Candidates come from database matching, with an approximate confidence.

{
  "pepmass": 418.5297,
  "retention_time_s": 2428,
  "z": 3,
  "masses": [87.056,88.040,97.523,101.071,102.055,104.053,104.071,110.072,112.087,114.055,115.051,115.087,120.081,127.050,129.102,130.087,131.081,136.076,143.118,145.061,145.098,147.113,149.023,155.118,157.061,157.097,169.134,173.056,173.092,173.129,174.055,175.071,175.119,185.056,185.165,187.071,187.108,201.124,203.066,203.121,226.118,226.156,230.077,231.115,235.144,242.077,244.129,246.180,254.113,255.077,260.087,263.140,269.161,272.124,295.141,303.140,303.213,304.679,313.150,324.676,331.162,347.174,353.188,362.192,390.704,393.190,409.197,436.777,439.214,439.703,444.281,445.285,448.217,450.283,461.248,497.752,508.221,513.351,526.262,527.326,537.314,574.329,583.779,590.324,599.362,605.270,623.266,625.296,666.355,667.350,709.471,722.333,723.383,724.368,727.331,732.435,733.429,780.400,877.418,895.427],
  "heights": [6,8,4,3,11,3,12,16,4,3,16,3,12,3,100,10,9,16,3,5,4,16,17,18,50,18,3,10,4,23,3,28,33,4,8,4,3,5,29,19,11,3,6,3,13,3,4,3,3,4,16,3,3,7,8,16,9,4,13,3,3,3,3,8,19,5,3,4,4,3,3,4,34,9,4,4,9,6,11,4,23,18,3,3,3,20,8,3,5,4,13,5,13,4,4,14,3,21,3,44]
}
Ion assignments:
y1 +R 175.119
y2 +K 303.213
y3 +F 450.283
y4 +S 537.314
y4++ 269.161
y5 +E 666.355
y6 +G 723.383
y6++ 362.192
y7 +G 780.400
y7++ 390.704
y8 +D 895.427
y8++ 448.217
y9++ +V 497.752
y10++ +G 526.262
y11++ +D 583.779
b2 +SD 203.066
b3 +G 260.087
y5-H2O++ 324.676
y6-H2O++ 353.188
y8-H2O 877.418
y8-H2O++ 439.214
y8-NH3++ 439.703
b2-H2O 185.056
b3-H2O 242.077
a2 175.071
internal DGG 230.077
internal DGV 272.124
immonium D 88.040
immonium E 102.055
immonium R-NH3 112.087
immonium F 120.081
Candidate peptides:
1. SDGVDGGESFKR, 0.99
Modifications: none
Precursor error: -0.9 ppm
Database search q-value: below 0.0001
Precursor neutral mass: 1252.567 Da
Residues the ladder does not order: none

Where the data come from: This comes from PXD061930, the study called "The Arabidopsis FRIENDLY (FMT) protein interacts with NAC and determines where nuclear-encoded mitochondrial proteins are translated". Sample from Arabidopsis thaliana. Sample conditions: material: seedlings; time: 8 days growth, 6 h biotin labelling; medium: liquid medium; extract: streptavidin-purified biotinylated proteins, on-bead trypsin digest. For digestion, trypsin was used. Measurements were performed with Q Exactive Plus as the instrument.